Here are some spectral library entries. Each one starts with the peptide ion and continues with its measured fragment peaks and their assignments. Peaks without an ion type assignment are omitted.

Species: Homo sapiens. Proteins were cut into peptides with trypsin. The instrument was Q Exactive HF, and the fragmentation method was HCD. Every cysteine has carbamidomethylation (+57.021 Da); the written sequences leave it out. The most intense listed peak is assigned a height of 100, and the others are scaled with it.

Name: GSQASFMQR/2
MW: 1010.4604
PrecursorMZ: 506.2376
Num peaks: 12
101.071 75 immonium Q
104.053 15 immonium M
120.081 53 immonium F
158.092 27 y1-NH3
175.119 100 y1
255.108 17 b3-H2O
273.120 14 b3
425.205 22 y7-H2O 2+
434.218 21 y3
581.286 28 y4
668.318 74 y5
739.355 69 y6
Confidence in the match: 99%

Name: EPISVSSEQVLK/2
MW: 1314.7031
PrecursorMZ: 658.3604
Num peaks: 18
101.071 7 immonium Q
129.102 29 y1-H2O
130.087 13 y1-NH3
147.113 28 y1
199.108 12 a2
209.092 31 b2-H2O
227.102 7 b2
260.197 12 y2
322.176 9 b3-H2O
359.263 11 y3
409.208 20 b4-H2O
432.174 9 internal SSEQ
487.324 9 y4
703.402 17 y6
790.431 100 y7
889.499 29 y8
976.532 62 y9
1089.619 13 y10
Confidence in the match: 99%

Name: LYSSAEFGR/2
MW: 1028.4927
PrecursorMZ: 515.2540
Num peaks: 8
102.055 17 immonium E
120.081 55 immonium F
136.076 100 immonium Y
175.119 74 y1
249.160 49 a2
666.326 12 y6
753.351 71 y7
916.420 14 y8
Confidence in the match: 99%

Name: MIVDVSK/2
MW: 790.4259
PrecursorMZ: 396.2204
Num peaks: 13
104.053 36 immonium M
129.102 100 y1-H2O
130.086 83 y1-NH3
130.104 10 y1-H2O M+1
147.113 84 y1
216.135 8 y2-H2O
217.137 58 a2
234.145 34 y2
245.131 13 b2
333.214 11 y3
448.241 10 y4
547.308 37 y5
660.394 11 y6
Confidence in the match: 99%